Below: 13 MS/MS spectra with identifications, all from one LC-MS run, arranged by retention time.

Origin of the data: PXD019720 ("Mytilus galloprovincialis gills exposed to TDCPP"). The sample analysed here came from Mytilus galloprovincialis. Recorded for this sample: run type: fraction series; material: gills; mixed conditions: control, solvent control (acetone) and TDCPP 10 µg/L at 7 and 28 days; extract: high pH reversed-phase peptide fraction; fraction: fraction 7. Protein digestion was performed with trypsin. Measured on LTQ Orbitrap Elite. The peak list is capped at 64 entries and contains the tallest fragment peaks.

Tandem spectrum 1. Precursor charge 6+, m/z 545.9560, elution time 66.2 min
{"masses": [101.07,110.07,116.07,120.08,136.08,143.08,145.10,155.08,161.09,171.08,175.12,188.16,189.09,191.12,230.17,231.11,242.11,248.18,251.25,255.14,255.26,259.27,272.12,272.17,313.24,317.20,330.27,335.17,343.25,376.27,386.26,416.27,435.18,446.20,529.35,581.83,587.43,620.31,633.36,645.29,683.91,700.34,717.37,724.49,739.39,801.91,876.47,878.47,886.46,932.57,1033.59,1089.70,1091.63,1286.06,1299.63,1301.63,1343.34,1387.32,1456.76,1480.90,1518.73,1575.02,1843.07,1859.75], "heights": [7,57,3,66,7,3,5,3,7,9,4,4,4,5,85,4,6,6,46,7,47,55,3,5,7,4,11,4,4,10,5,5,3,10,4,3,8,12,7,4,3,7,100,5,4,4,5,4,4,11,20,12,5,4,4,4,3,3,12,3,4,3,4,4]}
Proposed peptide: [TMT6plex]-K[TMT6plex]HHGDQFTSTAFDEHK[TMT6plex]PGYQPR
Confidence in the match: probable, 90%
Molecular formula: C138[13C]12H223N38[15N]3O41; Precursor mass error: -0.5 ppm; Explained intensity: 53%; Observed mass: 3269.692 Da; Residues whose order the peaks leave open: H3-D5, Q6-A11, F12-K16, G18-Q20
Fragment assignments: 717.37 = y6, 230.17 = cleaved tag, 120.08 = Imm-F, 110.07 = Imm-H, 1033.59 = b5, 620.31 = y5, 446.20 = internal PGYQ, 587.43 = b1, 136.08 = Imm-Y, 101.07 = Imm-Q, 700.34 = y6-NH3, 255.14 = y2-NH3, 272.17 = y2, 724.49 = b2, 739.39 = internal DEHK[TMT6plex], 175.12 = y1, 801.91 = y11^2, 435.18 = internal TAFD

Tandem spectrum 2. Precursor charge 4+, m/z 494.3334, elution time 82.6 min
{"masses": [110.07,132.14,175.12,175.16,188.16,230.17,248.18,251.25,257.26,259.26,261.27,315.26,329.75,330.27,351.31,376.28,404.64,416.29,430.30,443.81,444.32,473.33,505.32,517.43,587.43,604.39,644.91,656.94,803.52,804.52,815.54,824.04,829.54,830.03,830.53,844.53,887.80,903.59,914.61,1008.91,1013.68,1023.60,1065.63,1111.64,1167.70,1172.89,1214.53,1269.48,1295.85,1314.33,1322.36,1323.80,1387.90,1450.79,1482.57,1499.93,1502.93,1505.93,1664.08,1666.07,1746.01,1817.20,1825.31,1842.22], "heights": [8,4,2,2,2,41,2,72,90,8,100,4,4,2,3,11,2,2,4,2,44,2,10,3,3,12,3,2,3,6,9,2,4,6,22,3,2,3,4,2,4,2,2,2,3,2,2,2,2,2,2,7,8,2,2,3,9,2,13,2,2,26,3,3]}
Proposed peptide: [TMT6plex]-K[TMT6plex]VEVVK[TMT6plex]VEK[TMT6plex]
Confidence in the match: probable, 90%
Molecular formula: C80[13C]16H168N16[15N]4O22; Precursor mass error: -0.8 ppm; Explained intensity: 17%; Observed mass: 1973.304 Da; Residues whose order the peaks leave open: none
Fragment assignments: 230.17 = cleaved tag, 604.39 = y3, 376.28 = y1, 505.32 = y2, 815.54 = b3, 1387.90 = y8, 914.61 = b4, 1013.68 = b5, 644.91 = y7^2, 587.43 = b1

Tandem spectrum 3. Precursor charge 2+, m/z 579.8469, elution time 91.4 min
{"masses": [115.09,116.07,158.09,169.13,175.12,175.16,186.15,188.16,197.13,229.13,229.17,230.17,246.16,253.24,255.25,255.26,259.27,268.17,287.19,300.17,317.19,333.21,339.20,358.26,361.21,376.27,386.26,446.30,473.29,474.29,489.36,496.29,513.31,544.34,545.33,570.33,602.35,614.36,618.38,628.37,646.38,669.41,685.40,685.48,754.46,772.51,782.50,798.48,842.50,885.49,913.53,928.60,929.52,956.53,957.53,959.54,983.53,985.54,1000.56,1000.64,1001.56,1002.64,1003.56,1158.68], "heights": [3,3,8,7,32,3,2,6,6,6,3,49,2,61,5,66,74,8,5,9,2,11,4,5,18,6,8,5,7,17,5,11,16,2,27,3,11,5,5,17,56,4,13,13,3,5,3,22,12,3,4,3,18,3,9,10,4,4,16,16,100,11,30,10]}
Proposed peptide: [TMT6plex]-MLATPVAAR
Confidence in the match: confident, 99%
Molecular formula: C48[13C]4H92N13[15N]O13S; Precursor mass error: -0.1 ppm; Explained intensity: 40%; Observed mass: 1157.679 Da; Residues whose order the peaks leave open: P5-V6
Fragment assignments: 646.38 = b4, 230.17 = cleaved tag, 175.12 = y1, 545.33 = b3, 798.48 = y8, 361.21 = b1, 474.29 = b2, 628.37 = b4-H2O, 513.31 = y5, 685.40 = y7, 842.50 = b6, 333.21 = a1, 496.29 = y5-NH3, 1158.68 = precursor, 300.17 = y3-NH3, 158.09 = y1-NH3, 268.17 = internal PVA, 229.13 = y2-NH3, 614.36 = y6, 618.38 = a4, 446.30 = a2, 913.53 = b7, 339.20 = internal PVAA, 317.19 = y3, 246.16 = y2

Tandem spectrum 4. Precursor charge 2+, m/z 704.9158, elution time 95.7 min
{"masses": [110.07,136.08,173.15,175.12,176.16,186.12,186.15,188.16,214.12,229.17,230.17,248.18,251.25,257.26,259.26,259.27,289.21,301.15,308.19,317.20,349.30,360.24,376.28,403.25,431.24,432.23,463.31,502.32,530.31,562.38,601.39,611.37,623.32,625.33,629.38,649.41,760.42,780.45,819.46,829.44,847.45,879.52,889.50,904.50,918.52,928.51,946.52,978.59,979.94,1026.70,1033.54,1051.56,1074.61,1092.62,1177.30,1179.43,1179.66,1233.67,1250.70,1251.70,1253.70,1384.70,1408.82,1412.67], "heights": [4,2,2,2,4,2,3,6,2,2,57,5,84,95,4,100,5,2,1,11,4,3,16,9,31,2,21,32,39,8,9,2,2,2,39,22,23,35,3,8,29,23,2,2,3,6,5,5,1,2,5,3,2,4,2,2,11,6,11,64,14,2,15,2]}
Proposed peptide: [TMT6plex]-SNVVMSVSK[TMT6plex]
Confidence in the match: confident, 99%
Molecular formula: C55[13C]8H111N13[15N]2O18S; Precursor mass error: +0.6 ppm; Explained intensity: 51%; Observed mass: 1407.817 Da; Residues whose order the peaks leave open: none
Fragment assignments: 230.17 = cleaved tag, 629.38 = b4, 530.31 = b3, 780.45 = y5, 502.32 = a3, 431.24 = b2, 847.45 = b6, 879.52 = y6, 760.42 = b5, 649.41 = y4, 463.31 = y2, 376.28 = y1, 1408.82 = precursor, 317.20 = b1, 601.39 = a4, 403.25 = a2, 562.38 = y3, 829.44 = b6-H2O, 928.51 = b7-H2O, 289.21 = a1, 978.59 = y7, 946.52 = b7, 1033.54 = b8, 1092.62 = y8, 819.46 = a6, 918.52 = a7, 214.12 = internal NV, 611.37 = b4-H2O, 186.12 = internal NV-CO

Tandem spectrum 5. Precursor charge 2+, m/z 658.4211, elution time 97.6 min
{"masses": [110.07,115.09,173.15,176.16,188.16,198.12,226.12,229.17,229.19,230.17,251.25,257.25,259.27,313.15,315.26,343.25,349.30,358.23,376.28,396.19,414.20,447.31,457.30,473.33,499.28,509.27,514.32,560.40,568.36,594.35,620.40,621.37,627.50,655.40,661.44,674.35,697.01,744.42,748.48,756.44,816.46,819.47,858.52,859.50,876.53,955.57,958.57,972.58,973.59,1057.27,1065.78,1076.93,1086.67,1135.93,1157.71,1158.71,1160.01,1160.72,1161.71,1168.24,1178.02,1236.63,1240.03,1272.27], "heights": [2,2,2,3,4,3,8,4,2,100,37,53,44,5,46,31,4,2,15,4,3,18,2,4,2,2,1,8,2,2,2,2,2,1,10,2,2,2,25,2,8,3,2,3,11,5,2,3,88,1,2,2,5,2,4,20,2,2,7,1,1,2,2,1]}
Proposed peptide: [TMT6plex]-IPQSTLAK[TMT6plex]
Confidence in the match: confident, 99%
Molecular formula: C54[13C]8H108N12[15N]2O16; Precursor mass error: -0.0 ppm; Explained intensity: 60%; Observed mass: 1314.828 Da; Residues whose order the peaks leave open: none
Fragment assignments: 230.17 = cleaved tag, 973.59 = y7, 315.26 = a1, 343.25 = b1, 748.48 = y5, 447.31 = y2, 376.28 = y1, 876.53 = y6, 661.44 = y4, 226.12 = internal PQ, 560.40 = y3, 955.57 = y7-H2O, 313.15 = internal PQS, 414.20 = internal PQST, 859.50 = y6-NH3, 198.12 = internal PQ-CO, 568.36 = b3, 756.44 = b5, 858.52 = y6-H2O, 655.40 = b4

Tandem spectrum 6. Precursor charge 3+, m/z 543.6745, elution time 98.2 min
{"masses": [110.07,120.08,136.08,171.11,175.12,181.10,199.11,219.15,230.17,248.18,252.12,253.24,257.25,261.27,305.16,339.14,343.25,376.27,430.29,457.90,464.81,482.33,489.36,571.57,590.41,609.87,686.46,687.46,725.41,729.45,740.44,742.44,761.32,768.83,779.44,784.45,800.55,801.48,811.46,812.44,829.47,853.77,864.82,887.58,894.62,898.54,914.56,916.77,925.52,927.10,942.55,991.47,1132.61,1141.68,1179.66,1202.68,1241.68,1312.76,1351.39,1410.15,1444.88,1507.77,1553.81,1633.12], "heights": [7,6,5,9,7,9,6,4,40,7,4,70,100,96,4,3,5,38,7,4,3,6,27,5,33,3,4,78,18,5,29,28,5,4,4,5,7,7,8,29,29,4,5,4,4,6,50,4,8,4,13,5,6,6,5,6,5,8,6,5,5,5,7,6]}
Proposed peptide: [TMT6plex]-IRQDSIPTIK[TMT6plex]
Confidence in the match: confident, 99%
Molecular formula: C67[13C]8H131N17[15N]2O20; Precursor mass error: -0.6 ppm; Explained intensity: 44%; Observed mass: 1628.002 Da; Residues whose order the peaks leave open: R2-D4
Fragment assignments: 687.46 = y4, 914.56 = a6, 230.17 = cleaved tag, 376.27 = y1, 590.41 = y3, 812.44 = b5-NH3, 829.47 = b5, 742.44 = b4, 489.36 = y2, 725.41 = b4-NH3, 942.55 = b6, 811.46 = b5-H2O, 801.48 = a5, 800.55 = y5, 482.33 = b2-NH3, 343.25 = b1, 887.58 = y6

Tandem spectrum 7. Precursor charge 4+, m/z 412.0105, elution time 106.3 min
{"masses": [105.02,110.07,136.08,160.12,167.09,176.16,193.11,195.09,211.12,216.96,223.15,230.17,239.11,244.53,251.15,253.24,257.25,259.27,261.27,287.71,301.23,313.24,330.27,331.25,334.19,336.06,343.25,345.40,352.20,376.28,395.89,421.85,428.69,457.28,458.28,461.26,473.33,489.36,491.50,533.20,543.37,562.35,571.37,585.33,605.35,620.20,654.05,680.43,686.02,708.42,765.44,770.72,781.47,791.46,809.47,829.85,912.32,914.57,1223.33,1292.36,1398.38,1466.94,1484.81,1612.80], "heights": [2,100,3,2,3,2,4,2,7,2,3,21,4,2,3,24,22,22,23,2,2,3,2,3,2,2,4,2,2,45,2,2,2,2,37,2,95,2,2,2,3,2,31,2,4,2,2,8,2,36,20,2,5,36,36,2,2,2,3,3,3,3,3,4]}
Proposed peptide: [TMT6plex]-IDLHTHILPK[TMT6plex]
Confidence in the match: confident, 99%
Molecular formula: C71[13C]8H131N17[15N]2O18; Precursor mass error: +0.0 ppm; Explained intensity: 70%; Observed mass: 1644.013 Da; Residues whose order the peaks leave open: H6-L8
Fragment assignments: 110.07 = Imm-H, 473.33 = y2, 376.28 = y1, 458.28 = b2, 708.42 = b4, 809.47 = b5, 791.46 = b5-H2O, 571.37 = b3, 230.17 = cleaved tag, 680.43 = a4, 211.12 = internal HT-CO, 781.47 = a5, 239.11 = internal HT, 343.25 = b1, 251.15 = internal LH, 223.15 = internal LH-CO, 543.37 = a3, 334.19 = internal LHT-H2O, 352.20 = internal LHT

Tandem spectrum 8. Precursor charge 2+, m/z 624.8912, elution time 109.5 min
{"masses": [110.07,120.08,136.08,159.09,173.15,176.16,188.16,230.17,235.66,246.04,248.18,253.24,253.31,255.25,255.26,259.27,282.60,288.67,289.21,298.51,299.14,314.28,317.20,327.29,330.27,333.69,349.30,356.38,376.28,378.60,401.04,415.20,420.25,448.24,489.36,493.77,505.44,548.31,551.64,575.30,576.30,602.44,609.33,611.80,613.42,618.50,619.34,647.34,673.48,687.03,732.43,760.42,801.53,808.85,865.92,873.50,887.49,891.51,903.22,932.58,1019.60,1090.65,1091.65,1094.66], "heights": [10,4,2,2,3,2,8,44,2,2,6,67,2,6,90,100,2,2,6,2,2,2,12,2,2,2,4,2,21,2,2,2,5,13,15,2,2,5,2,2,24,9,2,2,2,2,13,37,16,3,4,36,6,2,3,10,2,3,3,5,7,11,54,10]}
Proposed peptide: [TMT6plex]-SMQALIK[TMT6plex]
Confidence in the match: confident, 99%
Molecular formula: C50[13C]8H103N11[15N]2O14S; Precursor mass error: +0.1 ppm; Explained intensity: 39%; Observed mass: 1247.768 Da; Residues whose order the peaks leave open: none
Fragment assignments: 230.17 = cleaved tag, 647.34 = b4, 760.42 = b5, 576.30 = b3, 376.28 = y1, 673.48 = y4, 489.36 = y2, 619.34 = a4, 448.24 = b2, 317.20 = b1, 873.50 = b6, 602.44 = y3, 289.21 = a1, 801.53 = y5, 548.31 = a3, 420.25 = a2, 932.58 = y6, 732.43 = a5

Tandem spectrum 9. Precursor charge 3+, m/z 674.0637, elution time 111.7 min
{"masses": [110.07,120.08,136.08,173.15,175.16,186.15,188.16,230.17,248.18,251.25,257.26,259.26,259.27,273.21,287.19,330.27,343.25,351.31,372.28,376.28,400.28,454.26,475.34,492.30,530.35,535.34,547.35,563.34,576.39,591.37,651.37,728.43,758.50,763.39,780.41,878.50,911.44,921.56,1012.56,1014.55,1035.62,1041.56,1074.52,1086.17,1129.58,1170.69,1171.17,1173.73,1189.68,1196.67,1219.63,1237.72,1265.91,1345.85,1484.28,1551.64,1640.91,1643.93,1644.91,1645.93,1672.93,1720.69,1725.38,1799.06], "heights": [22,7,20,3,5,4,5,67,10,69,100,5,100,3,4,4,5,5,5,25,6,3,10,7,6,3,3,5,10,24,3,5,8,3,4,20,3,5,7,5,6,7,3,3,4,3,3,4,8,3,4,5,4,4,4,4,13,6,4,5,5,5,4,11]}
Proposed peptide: [TMT6plex]-GLYK[TMT6plex]DYM[Oxidation]VTVK[TMT6plex]
Confidence in the match: probable, 90%
Molecular formula: C85[13C]12H157N16[15N]3O24S; Precursor mass error: +0.5 ppm; Explained intensity: 25%; Observed mass: 2019.169 Da; Residues whose order the peaks leave open: K4-D5, Y6-V8
Fragment assignments: 230.17 = cleaved tag, 376.28 = y1, 136.08 = Imm-Y, 576.39 = y3, 475.34 = y2, 758.50 = y5-CH4SO, 1035.62 = b5, 400.28 = b2, 372.28 = a2, 563.34 = b3, 921.56 = y6-CH4SO, 1644.91 = b10, 287.19 = b1, 535.34 = a3

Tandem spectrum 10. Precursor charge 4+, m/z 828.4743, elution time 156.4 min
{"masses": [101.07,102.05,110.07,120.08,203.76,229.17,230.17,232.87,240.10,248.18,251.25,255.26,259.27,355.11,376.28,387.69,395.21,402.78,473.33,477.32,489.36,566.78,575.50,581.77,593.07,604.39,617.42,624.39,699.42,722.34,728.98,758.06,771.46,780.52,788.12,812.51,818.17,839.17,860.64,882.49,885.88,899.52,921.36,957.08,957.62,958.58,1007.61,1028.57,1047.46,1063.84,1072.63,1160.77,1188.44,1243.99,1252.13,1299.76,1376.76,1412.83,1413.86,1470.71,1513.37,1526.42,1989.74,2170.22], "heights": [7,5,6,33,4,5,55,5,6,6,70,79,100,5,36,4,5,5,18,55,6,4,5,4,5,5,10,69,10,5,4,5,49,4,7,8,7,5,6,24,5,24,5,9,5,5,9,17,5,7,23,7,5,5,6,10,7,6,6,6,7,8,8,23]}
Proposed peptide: [TMT6plex]-IK[TMT6plex]EQK[TMT6plex]PGQLSDEEIEQFFTK[TMT6plex]
Confidence in the match: probable, 90%
Molecular formula: C139[13C]16H248N30[15N]4O44; Precursor mass error: +1.5 ppm; Explained intensity: 41%; Observed mass: 3309.868 Da; Residues whose order the peaks leave open: I1-Q4, K5-E13
Fragment assignments: 624.39 = y3, 230.17 = cleaved tag, 477.32 = y2, 771.46 = y4, 376.28 = y1, 120.08 = Imm-F, 882.49 = y5-NH3, 899.52 = y5, 2170.22 = b13, 1028.57 = y6, 101.07 = Imm-Q, 957.62 = b4, 102.05 = Imm-E

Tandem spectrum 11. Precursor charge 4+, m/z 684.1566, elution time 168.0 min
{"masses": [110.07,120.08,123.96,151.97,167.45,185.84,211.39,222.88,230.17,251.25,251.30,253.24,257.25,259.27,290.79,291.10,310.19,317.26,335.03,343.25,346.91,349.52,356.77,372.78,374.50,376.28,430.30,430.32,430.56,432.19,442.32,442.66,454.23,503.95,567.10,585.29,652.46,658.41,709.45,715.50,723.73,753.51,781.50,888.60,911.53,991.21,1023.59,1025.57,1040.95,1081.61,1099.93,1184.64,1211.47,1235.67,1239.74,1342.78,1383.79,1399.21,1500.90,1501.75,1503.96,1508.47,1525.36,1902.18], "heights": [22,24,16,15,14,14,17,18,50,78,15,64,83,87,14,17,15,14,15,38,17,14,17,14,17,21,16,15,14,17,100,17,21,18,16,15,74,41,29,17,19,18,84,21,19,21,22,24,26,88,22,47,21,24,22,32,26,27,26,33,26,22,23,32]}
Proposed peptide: [TMT6plex]-IVPLENGEIVVSLVNNRPNAK[TMT6plex]
Confidence in the match: probable, 90%
Molecular formula: C116[13C]8H211N31[15N]2O35; Precursor mass error: +0.7 ppm; Explained intensity: 31%; Observed mass: 2732.597 Da; Residues whose order the peaks leave open: P3-L4, N6-E8, I9-R17, P18-A20
Fragment assignments: 442.32 = b2, 1081.61 = b8, 781.50 = b5, 652.46 = b4, 230.17 = cleaved tag, 658.41 = y4, 343.25 = b1, 1025.57 = y7-NH3, 376.28 = y1, 454.23 = internal PLEN, 911.53 = y6-NH3, 753.51 = a5

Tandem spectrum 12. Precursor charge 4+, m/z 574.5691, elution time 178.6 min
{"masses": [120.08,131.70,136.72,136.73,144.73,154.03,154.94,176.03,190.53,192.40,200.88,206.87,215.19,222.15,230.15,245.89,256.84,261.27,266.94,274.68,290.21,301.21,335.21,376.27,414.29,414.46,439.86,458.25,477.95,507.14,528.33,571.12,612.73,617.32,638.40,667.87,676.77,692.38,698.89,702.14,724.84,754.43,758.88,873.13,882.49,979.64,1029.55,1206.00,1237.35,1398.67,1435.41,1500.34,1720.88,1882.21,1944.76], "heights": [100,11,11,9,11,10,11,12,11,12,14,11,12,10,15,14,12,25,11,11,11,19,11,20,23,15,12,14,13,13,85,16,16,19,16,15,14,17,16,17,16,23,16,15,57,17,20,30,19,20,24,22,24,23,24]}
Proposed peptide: [TMT6plex]-AINPEAGFFGVAPGTNFK[TMT6plex]
Confidence in the match: probable, 90%
Molecular formula: C102[13C]8H165N23[15N]2O28; Precursor mass error: +0.3 ppm; Explained intensity: 32%; Observed mass: 2294.247 Da; Residues whose order the peaks leave open: P4-E5, A6-G7, F9-F17
Fragment assignments: 120.08 = Imm-F, 528.33 = b3, 882.49 = b7, 414.29 = b2, 754.43 = b5, 1029.55 = b8, 376.27 = y1, 301.21 = b1

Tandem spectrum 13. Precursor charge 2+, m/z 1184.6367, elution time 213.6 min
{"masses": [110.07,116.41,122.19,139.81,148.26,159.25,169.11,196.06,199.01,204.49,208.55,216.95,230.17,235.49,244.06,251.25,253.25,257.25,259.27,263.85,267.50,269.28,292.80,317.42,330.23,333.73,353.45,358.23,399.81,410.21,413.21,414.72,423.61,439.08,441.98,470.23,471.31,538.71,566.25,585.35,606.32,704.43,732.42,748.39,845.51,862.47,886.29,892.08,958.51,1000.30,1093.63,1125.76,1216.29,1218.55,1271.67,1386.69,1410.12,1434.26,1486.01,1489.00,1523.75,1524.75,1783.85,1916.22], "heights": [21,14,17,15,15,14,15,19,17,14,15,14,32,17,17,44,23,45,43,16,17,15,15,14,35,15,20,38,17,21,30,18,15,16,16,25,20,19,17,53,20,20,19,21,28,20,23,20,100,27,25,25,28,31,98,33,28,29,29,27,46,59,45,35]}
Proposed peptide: [TMT6plex]-QINFIHDVVDMLNIGPGTR
Confidence in the match: probable, 90%
Molecular formula: C102[13C]4H171N28[15N]O30S; Precursor mass error: +0.7 ppm; Explained intensity: 39%; Observed mass: 2367.259 Da; Residues whose order the peaks leave open: V8-D10, M11-R19
Fragment assignments: 958.51 = y9, 1271.67 = y12, 1524.75 = y14 M+1, 585.35 = b3, 1523.75 = y14, 358.23 = b1, 330.23 = a1, 1386.69 = y13, 230.17 = cleaved tag, 413.21 = y4-NH3, 845.51 = b5, 470.23 = y5-NH3, 110.07 = Imm-H, 471.31 = b2, 704.43 = a4, 732.42 = b4